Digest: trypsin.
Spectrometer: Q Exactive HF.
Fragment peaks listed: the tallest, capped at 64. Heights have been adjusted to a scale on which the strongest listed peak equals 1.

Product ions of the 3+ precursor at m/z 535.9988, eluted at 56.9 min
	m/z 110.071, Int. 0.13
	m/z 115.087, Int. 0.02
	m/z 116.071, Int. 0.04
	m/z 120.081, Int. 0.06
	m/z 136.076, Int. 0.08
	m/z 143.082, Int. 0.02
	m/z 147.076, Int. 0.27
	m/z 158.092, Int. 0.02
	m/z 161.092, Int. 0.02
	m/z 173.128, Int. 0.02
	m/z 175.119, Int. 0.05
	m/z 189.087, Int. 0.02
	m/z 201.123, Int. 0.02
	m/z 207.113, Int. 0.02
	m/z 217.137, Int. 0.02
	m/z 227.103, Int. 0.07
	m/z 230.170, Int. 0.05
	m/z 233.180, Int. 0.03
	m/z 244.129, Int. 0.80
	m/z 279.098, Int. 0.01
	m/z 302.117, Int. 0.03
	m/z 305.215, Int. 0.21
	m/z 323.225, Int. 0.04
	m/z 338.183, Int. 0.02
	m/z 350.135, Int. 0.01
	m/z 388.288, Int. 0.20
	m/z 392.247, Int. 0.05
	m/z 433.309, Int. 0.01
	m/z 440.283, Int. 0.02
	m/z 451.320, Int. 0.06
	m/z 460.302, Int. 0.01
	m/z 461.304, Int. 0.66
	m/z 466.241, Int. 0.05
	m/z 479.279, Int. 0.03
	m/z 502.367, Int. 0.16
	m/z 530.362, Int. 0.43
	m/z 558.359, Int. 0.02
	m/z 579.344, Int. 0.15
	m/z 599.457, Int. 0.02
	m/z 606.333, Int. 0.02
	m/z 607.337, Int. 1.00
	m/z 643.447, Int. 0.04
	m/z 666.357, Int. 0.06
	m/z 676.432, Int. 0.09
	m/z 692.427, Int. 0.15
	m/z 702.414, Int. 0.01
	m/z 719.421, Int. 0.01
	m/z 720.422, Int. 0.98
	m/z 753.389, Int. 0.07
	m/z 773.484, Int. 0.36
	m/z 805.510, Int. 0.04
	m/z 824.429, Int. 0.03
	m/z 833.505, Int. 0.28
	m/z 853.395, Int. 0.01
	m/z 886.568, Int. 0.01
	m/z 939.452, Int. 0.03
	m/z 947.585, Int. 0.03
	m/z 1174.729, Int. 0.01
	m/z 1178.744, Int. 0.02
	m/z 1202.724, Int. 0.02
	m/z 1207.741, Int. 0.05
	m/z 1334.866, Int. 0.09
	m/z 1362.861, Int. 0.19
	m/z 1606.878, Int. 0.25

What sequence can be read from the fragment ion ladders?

The precursor is at m/z 535.9988, its charge is 3+, and its neutral mass is 1604.975 Da.

y series from the C-terminal end, starting value H2O + H+ (19.018):
y1 147.076: +128.058 = Q
y2 244.129: +97.053 = P
y3 676.432: +432.303 = K(+304.21)
y4 773.484: +97.052 = P
y5 886.568: +113.084 = L/I
Step from the final y ion to the whole peptide (MH+): 719.41 = a gap that this step does not resolve

We read the b series from the N-terminus, starting from a proton (1.007):
b1 392.247: +391.240 = S with the terminal +304.21
b2 479.279: +87.032 = S
b ion 607.337: +128.058 = a gap that could be Q, or A + G
b ion 720.422: +113.085 = L/I
b ion 833.505: +113.083 = L/I
b ion 1362.861: +529.356 = a gap that could be K(+304.21) + P
What is left from the last b ion to MH+ less water: 225.11 = a gap that could be P + Q

So far the sequence reads [TMTpro]-SS[128.058]LLPK[TMTpro]PQ, with masses in place of the unread parts. L stands for leucine or isoleucine, which have the same mass.

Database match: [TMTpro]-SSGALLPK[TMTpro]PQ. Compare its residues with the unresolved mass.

Gap 128.058 -> GA (128.059)
Its calculated mass is 1604.975 Da, and the precursor gives 1604.975.

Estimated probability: 0.99
Fragment annotation: 147.076 = y1, 227.103 = y2-NH3, 244.129 = y2, 305.215 = intact tag, 392.247 = b1, 479.279 = b2, 502.367 = PK[TMTpro]-CO internal, 530.362 = PK[TMTpro] internal, 579.344 = a4, 607.337 = b4, 643.447 = LPK[TMTpro] internal, 676.432 = y3, 692.427 = a5, 702.414 = b5-H2O, 720.422 = b5, 773.484 = y4, 805.510 = a6, 833.505 = b6, 886.568 = y5, 1334.866 = a8, 1362.861 = b8